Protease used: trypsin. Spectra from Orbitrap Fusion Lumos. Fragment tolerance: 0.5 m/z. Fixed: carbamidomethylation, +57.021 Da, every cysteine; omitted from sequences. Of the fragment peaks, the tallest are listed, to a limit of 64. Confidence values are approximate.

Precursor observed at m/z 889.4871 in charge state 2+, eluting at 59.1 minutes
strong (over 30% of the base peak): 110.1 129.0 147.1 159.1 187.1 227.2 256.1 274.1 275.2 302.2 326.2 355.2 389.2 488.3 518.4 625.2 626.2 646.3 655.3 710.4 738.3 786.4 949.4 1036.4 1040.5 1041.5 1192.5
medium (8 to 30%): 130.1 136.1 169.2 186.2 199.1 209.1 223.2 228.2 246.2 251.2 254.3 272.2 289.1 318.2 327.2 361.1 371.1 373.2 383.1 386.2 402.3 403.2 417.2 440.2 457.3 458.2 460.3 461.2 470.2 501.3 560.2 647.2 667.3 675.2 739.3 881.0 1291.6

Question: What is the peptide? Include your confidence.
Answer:
- APGYVHLPLALNEQGAK: 0.99

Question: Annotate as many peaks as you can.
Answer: 110.1 = imm. H; 129.0 = y1-H2O+; 136.1 = imm. Y; 147.1 = y1+; 169.2 = b2+; 209.1 = b3-NH3+; 371.1 = b4-H2O+; 386.2 = y4-NH3+; 389.2 = b4+; 403.2 = y4+; 460.3 = a5+; 470.2 = b5-H2O+; 488.3 = b5+; 625.2 = b6+; 646.3 = y6+; 710.4 = a7+; 738.3 = b7+; 739.3 = b7+ iso1; 1040.5 = y10+